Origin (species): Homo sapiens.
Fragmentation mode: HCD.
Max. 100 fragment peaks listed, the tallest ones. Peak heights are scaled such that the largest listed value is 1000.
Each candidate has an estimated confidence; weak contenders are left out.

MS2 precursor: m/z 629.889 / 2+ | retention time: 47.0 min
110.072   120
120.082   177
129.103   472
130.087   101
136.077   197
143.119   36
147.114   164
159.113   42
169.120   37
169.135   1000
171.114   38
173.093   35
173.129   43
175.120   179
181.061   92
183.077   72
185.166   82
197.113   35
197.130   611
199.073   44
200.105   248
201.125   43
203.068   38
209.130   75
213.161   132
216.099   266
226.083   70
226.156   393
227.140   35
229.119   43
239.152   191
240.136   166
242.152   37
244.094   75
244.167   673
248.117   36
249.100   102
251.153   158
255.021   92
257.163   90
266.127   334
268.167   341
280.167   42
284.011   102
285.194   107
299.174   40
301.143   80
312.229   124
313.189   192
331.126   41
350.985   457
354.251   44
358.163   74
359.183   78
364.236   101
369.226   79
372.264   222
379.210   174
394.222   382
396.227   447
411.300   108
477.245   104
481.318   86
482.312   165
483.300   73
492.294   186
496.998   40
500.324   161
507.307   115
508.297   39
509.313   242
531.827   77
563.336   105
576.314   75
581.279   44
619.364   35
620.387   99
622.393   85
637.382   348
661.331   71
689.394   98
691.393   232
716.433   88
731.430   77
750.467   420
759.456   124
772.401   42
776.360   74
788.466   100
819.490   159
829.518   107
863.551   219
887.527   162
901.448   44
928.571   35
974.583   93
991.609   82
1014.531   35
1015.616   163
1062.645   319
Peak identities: 110.072 Imm-H, 129.103 y1-H2O, 130.087 y1-NH3, 143.119 internal VA-CO, 147.114 y1, 169.135 a2, 171.114 internal VA, 197.130 b2, 200.105 internal AQ, 226.156 y2-H2O, 227.140 y2-NH3, 242.152 internal QI, 244.167 y2, 251.153 internal IH, 257.163 internal QK, 266.127 internal HQ, 268.167 b3, 299.174 internal VAQ, 313.189 internal AQI, 354.251 y3-H2O, 364.236 internal IIH, 372.264 y3, 379.210 internal IHQ, 394.222 internal HQK, 396.227 b4, 481.318 a5, 482.312 y4-H2O, 483.300 y4-NH3, 492.294 internal QIIH, 500.324 y4, 507.307 internal IHQK, 509.313 b5, 531.827 y9^2, 622.393 b6, 637.382 y5, 750.467 y6, 759.456 b7, 863.551 y7, 974.583 y8-NH3, 991.609 y8, 1015.616 b9, 1062.645 y9
Call: PVAQIIHQKPK
Estimated confidence: 0.99
Molecular formula: C58H99N17O14; Monoisotopic mass: 1257.7557 Da; Intensity explained: 63%; Bonds covered: 9 of 10; From protein: GPI-anchor transamidase (PIGK, Q92643); Protein positions: 350-360; Precursor neutral mass: 1257.763 Da; Order taken from the database: P1-V2